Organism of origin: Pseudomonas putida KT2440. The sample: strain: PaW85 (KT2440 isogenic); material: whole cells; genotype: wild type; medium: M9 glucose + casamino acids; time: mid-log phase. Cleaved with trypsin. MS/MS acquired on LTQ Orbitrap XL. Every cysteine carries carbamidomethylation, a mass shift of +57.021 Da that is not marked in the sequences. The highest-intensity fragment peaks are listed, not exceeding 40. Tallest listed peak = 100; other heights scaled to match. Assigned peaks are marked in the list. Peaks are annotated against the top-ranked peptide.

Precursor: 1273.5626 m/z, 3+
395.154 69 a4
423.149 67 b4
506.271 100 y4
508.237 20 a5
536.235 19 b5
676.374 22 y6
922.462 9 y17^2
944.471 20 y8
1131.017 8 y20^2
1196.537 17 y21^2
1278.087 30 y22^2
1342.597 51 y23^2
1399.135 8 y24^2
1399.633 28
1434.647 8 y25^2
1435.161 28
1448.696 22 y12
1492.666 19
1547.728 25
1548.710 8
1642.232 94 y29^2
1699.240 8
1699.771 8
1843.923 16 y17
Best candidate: GSDYIGDQDAIEYMCQEGPAAVFELDHMGLPFSR, probable, 90%
PTMs: only the fixed ones
Elemental formula: C166H244N42O56S3
Monoisotopic mass: 3817.6698 Da
Matched intensity: 82%
Backbone bonds with an ion: 13 of 33
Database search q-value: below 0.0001
Protein match: Succinate dehydrogenase flavoprotein subunit (sdhA, Q88FA7)
Residues: 77-110
Protein's organism: Pseudomonas putida